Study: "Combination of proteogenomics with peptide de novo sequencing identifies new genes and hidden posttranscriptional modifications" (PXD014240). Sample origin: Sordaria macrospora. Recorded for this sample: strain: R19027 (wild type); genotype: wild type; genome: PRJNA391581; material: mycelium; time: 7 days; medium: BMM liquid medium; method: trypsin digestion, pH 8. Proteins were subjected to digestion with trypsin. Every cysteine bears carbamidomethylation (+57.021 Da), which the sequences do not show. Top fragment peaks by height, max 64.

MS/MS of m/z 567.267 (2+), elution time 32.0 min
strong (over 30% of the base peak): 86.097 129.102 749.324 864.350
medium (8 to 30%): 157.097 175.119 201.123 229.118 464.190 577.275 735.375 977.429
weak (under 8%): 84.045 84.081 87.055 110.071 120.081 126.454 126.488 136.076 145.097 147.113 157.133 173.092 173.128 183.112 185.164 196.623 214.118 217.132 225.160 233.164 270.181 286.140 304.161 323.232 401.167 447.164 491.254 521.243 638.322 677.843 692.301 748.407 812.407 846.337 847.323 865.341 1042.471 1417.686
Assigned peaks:
* 86.097 = L/I immonium
* 864.350 = y7
* 129.102 = a2
* 749.324 = y6
* 577.275 = y4
* 157.097 = b2
* 977.429 = y8
* 201.123 = internal ID-CO
* 229.118 = internal ID
* 464.190 = y3
* 175.119 = y1
* 846.337 = y7-H2O
* 692.301 = y5
* 270.181 = b3
* 304.161 = y2
* 401.167 = internal IDGD
* 447.164 = y3-NH3
* 847.323 = y7-NH3
* 286.140 = internal IDG
* 84.045 = E-H2O immonium
Proposed sequence: GVIDGDLCER (prob. 99%)
Mods: only the fixed ones | Elemental formula: C45H76N14O18S | Bond coverage: 8 of 9 | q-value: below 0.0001 | Protein: Pre-mRNA-splicing factor RSE1 (SMACR_08834, A0A8S8Z9V9) | Position in protein: 1164-1173 | Organism: Sordaria macrospora | Residues the ladder does not order: G1-V2
Looks chimeric with: TASM(+15.99)AKPRPISM(+15.99)NLPFTGASR (4+, m/z 567.04): b2 173.092, y5 491.254, y6 638.322, y7 735.375, b13 1417.686